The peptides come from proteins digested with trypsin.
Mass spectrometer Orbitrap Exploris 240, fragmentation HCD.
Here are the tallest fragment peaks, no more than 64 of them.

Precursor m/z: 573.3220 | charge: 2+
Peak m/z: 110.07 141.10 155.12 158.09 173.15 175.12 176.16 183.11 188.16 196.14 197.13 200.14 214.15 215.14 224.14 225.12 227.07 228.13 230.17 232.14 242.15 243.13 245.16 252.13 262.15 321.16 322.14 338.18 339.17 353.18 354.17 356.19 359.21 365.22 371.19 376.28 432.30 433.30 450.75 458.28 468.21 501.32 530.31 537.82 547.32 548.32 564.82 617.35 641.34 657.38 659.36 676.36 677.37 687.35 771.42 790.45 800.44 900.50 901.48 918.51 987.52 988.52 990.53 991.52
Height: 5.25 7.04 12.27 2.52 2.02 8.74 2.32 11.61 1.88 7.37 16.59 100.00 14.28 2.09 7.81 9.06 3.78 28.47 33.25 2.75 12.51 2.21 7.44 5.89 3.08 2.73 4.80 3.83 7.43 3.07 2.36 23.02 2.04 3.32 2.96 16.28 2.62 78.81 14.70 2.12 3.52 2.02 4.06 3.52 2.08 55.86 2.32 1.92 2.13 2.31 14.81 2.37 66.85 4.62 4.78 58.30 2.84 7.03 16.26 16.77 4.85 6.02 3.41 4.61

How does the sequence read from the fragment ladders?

The 2+ precursor at m/z 573.3220 corresponds to a neutral mass of 1144.629 Da.

y-ion ladder, read starting at the C-terminus, from H2O plus a proton (19.018):
y1 376.28: +357.26 = K(+229.16)
y2 433.30: +57.02 = G
y3 548.32: +115.02 = D
y4 677.37: +129.05 = E
y5 790.45: +113.08 = L/I
y6 918.51: +128.06 = Q
From the end of the y ladder to the whole peptide (MH+): 227.13 = maybe A + R, or L/I + N, or Q + V; order not shown

b ladder as read from the N-terminus, with a proton (1.007) as the base:
b2 228.13: +227.12 = maybe A + R, or L/I + N, or Q + V; order not shown
b3 356.19: +128.06 = Q

That gives <gap 227.12>QLEDGK[TMT6plex]; these steps do not settle the rest. I and L are not distinguished.

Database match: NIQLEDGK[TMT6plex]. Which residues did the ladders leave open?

227.12: NI, 227.127 by calculation
Total: 1144.629 Da calculated, 1144.629 Da from the precursor.

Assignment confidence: 0.99
Peaks accounted for: 376.28 is y1; 433.30 is y2; 548.32 is y3; 677.37 is y4; 790.45 is y5; 918.51 is y6; 228.13 is b2; 356.19 is b3; 530.31 is y3-H2O; 659.36 is y4-H2O; 900.50 is y6-H2O; 901.48 is y6-NH3; 450.75 is y6-H2O++; 338.18 is b3-H2O; 339.17 is b3-NH3; 200.14 is a2; 214.15 is internal IQ-CO; 215.14 is internal LE-CO; 225.12 is internal LE-H2O; 242.15 is internal IQ; 243.13 is internal LE; 353.18 is internal QLE-H2O; 371.19 is internal QLE; 230.17 is tag ion